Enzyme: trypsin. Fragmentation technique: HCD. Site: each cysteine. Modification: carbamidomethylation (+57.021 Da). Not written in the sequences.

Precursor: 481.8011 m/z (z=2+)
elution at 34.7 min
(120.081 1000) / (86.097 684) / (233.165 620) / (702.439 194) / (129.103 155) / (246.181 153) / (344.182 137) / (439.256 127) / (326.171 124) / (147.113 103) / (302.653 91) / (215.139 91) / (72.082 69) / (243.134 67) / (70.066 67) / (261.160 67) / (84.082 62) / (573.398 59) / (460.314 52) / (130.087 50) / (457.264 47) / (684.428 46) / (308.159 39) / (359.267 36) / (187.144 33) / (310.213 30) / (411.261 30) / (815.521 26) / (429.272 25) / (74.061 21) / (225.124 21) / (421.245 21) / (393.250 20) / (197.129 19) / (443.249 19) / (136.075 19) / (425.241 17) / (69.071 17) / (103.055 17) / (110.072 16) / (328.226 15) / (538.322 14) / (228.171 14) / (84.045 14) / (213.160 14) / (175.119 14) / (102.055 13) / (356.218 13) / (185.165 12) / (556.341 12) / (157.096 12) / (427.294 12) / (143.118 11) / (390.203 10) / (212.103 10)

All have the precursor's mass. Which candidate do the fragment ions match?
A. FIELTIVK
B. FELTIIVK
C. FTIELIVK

A, peptide FIELTIVK. Number of matched b and y ions: 9 for A, 6 for B and 4 for C.

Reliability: 99%
Peak assignments: 147.113 y(1); 246.181 y(2); 359.267 y(3); 460.314 y(4); 573.398 y(5); 702.439 y(6); 815.521 y(7); 261.160 b(2); 390.203 b(3); 129.103 y(1)-H2O; 130.087 y(1)-NH3; 228.171 y(2)-H2O; 684.428 y(6)-H2O; 233.165 a(2); 185.165 IV-CO internal; 187.144 LT-CO internal; 197.129 LT-H2O internal; 213.160 IV internal; 215.139 LT internal; 225.124 IE-H2O internal; 243.134 IE internal; 310.213 LTI-H2O internal; 326.171 ELT-H2O internal; 328.226 LTI internal; 344.182 ELT internal; 356.218 IEL internal; 427.294 LTIV internal; 457.264 IELT internal; 72.082 imm. V; 74.061 imm. T; 84.045 imm. E-H2O; 84.082 imm. K-NH3; 86.097 imm. L/I; 102.055 imm. E; 120.081 imm. F